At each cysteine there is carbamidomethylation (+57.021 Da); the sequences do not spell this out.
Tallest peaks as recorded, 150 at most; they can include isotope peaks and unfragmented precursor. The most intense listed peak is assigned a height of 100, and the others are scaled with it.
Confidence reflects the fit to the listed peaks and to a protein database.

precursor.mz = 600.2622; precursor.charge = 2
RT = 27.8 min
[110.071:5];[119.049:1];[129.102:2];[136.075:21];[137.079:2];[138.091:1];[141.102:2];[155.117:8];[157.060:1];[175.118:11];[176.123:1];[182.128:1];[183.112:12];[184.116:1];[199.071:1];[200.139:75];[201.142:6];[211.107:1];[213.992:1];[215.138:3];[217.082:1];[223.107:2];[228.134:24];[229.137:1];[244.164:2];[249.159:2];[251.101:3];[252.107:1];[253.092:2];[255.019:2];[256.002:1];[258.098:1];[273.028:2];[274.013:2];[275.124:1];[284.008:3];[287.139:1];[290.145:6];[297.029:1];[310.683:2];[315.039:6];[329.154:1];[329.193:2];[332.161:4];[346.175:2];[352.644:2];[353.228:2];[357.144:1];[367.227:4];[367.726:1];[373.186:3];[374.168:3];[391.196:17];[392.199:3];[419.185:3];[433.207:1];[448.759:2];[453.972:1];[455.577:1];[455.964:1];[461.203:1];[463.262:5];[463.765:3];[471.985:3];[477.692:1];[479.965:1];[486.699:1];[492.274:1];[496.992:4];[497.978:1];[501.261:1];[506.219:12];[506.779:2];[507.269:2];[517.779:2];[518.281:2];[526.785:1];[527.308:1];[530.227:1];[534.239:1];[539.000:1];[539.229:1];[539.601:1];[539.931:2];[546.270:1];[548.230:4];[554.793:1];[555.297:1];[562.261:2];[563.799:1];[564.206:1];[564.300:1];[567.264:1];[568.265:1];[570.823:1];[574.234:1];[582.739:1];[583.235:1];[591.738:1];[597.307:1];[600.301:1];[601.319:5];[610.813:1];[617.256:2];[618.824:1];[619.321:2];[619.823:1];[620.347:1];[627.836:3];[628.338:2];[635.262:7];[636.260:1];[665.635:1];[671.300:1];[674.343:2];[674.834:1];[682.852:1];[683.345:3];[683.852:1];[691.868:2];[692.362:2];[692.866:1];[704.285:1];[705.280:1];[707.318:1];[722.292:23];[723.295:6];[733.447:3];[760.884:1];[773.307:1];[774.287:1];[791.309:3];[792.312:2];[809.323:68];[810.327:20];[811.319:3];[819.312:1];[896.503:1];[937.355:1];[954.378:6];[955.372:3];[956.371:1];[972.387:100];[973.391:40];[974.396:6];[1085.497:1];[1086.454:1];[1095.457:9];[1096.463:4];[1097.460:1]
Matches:
1. NLYSSESEDR [very high]
PTMs: none | Chemical formula: C48H74N14O22 | Calculated mass: 1198.5102 Da | Error: -0.3 ppm | Taxon: Homo sapiens
Matched peaks:
136.075  imm(Y)
137.079  imm(Y) iso1
175.118  y1
176.123  y1 iso1
199.071  int. SE-H2O
200.139  a2
201.142  a2 iso1
211.107  b2-NH3
217.082  int. SE
223.107  int. YS-CO
228.134  b2
229.137  b2 iso1
251.101  int. YS
252.107  int. YS iso1
290.145  y2
352.644  y6-H2O++
373.186  b3-H2O
374.168  b3-NH3
391.196  b3
392.199  b3 iso1
419.185  y3
461.203  b4-NH3
477.692  y8-H2O++
486.699  y8++
506.219  y4
534.239  y9-H2O++
548.230  b5-NH3
617.256  y5-H2O
635.262  y5
704.285  y6-H2O
722.292  y6
723.295  y6 iso1
791.309  y7-H2O
792.312  y7-H2O iso1
809.323  y7
810.327  y7 iso1
954.378  y8-H2O
972.387  y8
973.391  y8 iso1
974.396  y8 iso2

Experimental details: The biological material was derived from Homo sapiens. MS/MS fragmentation: HCD.